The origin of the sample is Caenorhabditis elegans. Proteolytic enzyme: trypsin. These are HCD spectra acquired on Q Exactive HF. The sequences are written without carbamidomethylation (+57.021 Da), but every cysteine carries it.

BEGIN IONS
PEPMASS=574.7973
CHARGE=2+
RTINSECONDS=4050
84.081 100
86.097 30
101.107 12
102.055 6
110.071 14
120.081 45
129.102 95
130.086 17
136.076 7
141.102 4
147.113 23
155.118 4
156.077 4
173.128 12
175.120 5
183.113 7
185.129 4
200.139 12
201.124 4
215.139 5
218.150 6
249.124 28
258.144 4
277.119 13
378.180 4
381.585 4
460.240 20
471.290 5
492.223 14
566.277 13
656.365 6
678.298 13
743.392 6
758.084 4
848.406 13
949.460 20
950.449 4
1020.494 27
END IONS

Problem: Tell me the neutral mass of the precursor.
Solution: 1147.580 Da, where the mass equals 2 times (m/z − 1.00728).

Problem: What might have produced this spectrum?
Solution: KATGIWNCAK (high, 99%)

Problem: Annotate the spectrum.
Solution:
m/z 84.081: immonium K-NH3
m/z 86.097: immonium L/I
m/z 101.107: a1
m/z 129.102: y1-H2O
m/z 130.086: y1-NH3
m/z 147.113: y1
m/z 183.113: b2-NH3
m/z 200.139: b2
m/z 201.124: y2-NH3
m/z 218.150: y2
m/z 378.180: y3
m/z 471.290: b5
m/z 492.223: y4
m/z 566.277: precursor-NH3^2+
m/z 678.298: y5
m/z 848.406: y7
m/z 949.460: y8
m/z 1020.494: y9

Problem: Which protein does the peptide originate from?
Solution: Large ribosomal subunit protein eL43 (rpl-37A, Q9U2A8), residues 50 to 59.

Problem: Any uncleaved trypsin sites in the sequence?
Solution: The enzyme failed to cut after K1, giving a count of 1.

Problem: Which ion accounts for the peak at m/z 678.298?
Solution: m/z 678.298, ion y5, the last 5 residues (WNCAK), charge 1+.

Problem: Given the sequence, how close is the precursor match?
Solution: Computed m/z 574.7977, giving -0.7 ppm error.